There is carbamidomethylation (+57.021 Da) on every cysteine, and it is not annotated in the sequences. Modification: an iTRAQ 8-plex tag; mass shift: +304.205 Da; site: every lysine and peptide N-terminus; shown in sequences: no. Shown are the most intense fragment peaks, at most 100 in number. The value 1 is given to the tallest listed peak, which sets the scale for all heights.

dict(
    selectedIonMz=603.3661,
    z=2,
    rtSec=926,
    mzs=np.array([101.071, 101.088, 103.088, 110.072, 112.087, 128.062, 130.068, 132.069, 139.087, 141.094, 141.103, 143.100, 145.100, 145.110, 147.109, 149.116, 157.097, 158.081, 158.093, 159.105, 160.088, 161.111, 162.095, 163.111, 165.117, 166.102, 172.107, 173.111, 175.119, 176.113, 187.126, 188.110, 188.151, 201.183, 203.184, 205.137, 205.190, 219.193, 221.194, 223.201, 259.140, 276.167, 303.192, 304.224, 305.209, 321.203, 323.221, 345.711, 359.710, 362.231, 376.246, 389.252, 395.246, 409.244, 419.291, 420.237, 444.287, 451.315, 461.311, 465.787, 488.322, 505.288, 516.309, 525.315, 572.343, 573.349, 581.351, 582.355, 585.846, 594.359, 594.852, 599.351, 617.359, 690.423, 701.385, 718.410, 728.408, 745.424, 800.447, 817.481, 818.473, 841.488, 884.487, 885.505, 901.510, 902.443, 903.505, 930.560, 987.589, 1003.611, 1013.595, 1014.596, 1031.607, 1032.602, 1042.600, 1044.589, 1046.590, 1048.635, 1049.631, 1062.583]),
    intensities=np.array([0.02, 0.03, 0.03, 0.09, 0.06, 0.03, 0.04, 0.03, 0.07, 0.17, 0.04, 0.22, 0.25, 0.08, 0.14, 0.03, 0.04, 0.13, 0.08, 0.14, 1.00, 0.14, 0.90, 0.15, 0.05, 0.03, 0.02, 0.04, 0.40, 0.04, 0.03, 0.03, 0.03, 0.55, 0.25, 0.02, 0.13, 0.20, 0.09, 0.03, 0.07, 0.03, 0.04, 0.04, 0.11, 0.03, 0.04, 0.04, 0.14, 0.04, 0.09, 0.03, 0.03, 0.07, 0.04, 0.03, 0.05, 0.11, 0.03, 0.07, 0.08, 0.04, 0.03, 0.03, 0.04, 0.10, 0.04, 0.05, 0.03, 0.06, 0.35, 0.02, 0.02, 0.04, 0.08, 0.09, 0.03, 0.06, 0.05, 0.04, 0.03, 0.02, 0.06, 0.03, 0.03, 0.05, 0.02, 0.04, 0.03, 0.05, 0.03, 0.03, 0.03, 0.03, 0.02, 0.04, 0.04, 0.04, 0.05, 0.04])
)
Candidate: RQEVLTR (99%)
Mods: only the fixed ones | Chemical formula: C44[13C]7H92N17[15N]O15 | Precursor mass error: -1.5 ppm | Share of listed intensity explained: 24% | Backbone bonds with an ion: 6 of 6 | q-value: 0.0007 | Source protein: Spectrin alpha chain, erythrocytic 1 (SPTA1, P02549) | Neutral mass: 1204.718 Da | Order not shown by the fragments: none
Peaks accounted for:
immonium Q	101.071
immonium R-NH3	112.087
y1-NH3	158.093
y1	175.119
y2-NH3	259.140
y2	276.167
cleaved tag	305.209
y3	389.252
b4^2	409.244
b1	461.311
b5^2	465.787
y4	488.322
b6^2	516.309
b2-NH3	572.343
prec-H2O^2	594.359
prec-NH3^2	594.852
y5-H2O	599.351
y5	617.359
a3	690.423
b3-NH3	701.385
b3	718.410
y6	745.424
b4-NH3	800.447
b4	817.481
b5	930.560
a6	1003.611
b6-H2O	1013.595
b6-NH3	1014.596
b6	1031.607
b6 isotope	1032.602

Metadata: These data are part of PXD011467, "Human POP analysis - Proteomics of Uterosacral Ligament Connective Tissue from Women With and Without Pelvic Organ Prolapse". Origin (species): Homo sapiens. Recorded for this sample: material: uterosacral ligament connective tissue. Digested with trypsin. Source instrument: Q Exactive.